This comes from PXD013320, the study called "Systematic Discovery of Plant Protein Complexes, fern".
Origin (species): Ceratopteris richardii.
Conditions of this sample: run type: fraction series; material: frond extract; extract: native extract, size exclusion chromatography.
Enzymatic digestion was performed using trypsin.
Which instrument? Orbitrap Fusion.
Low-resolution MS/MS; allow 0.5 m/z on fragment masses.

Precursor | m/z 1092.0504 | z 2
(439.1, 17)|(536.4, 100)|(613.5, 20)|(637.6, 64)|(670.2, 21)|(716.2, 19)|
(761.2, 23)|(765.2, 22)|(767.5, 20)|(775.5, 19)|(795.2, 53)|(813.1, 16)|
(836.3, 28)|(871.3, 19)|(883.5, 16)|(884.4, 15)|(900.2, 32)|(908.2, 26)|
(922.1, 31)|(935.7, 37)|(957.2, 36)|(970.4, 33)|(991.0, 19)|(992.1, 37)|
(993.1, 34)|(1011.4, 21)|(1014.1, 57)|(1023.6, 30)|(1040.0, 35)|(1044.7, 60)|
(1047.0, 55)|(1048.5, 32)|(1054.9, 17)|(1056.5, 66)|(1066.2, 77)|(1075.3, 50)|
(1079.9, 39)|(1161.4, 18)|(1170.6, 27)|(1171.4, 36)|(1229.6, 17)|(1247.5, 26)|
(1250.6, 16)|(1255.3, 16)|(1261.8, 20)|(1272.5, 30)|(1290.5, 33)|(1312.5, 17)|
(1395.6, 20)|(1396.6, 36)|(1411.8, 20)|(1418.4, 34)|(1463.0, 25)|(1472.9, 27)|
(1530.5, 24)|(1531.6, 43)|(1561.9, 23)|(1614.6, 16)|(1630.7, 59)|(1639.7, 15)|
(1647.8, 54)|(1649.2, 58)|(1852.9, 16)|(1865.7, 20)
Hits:
  VVSLVSWELFEEQTPEYK [0.90]
Formula: C102H151N21O32; Precursor error: +1.3 ppm; Share of listed intensity explained: 15%; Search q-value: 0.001; Protein match: transketolase (KP509_24G032100, A0A8T2RVS4); Position in protein: 730-747; Species: Ceratopteris richardii; Observed mass: 2182.086 Da
Marked peaks: 536.4 y4+ | 637.6 y5+ | 1647.8 b14+ | 1023.6 y8+ | 1170.6 y9+ | 1395.6 y11-NH3+ | 439.1 y3+